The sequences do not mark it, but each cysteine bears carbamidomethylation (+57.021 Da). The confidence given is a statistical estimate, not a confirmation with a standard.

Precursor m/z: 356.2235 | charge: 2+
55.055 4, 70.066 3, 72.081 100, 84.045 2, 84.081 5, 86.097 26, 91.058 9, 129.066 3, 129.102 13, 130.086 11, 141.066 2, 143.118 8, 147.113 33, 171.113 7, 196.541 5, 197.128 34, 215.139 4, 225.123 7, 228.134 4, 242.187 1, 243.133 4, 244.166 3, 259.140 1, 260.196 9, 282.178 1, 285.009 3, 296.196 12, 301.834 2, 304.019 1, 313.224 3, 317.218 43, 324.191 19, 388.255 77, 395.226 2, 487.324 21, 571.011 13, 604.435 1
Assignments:
147.113 → y1
260.196 → y2
317.218 → y3
388.255 → y4
487.324 → y5
244.166 → y5²⁺
225.123 → b2
324.191 → b3
395.226 → b4
129.102 → y1-H2O
130.086 → y1-NH3
242.187 → y2-H2O
84.045 → a1
197.128 → a2
296.196 → a3
129.066 → AG internal
143.118 → VA-CO internal
171.113 → VA internal
228.134 → VAG internal
72.081 → imm. V
84.081 → imm. K-NH3
86.097 → imm. L/I
Plausible peptides:
  (-17.03)-QLVAGLK, probability 0.99
Formula: C33H58N8O9
Monoisotopic mass: 710.4327 Da
Precursor error: -0.3 ppm
Backbone bonds with an ion: 5 of 6
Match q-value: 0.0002
Organism: Sordaria macrospora
Precursor neutral mass: 710.432 Da
Order not fixed by the main ion series: Q1-L2

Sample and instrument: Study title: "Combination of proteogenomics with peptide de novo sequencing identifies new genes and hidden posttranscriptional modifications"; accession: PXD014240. The sample originates from Sordaria macrospora. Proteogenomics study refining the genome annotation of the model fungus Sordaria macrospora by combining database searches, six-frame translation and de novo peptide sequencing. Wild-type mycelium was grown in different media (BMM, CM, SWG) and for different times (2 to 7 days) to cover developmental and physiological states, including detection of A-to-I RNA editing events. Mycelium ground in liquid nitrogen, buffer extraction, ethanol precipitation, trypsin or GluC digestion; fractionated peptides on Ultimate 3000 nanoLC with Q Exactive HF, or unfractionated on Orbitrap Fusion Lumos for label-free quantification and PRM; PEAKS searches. Experimental condition: strain: R19027 (wild type); genotype: wild type; genome: PRJNA391581; material: mycelium; time: 7 days; medium: BMM liquid medium; method: trypsin digestion, pH 8. Peptides were generated by digestion with trypsin.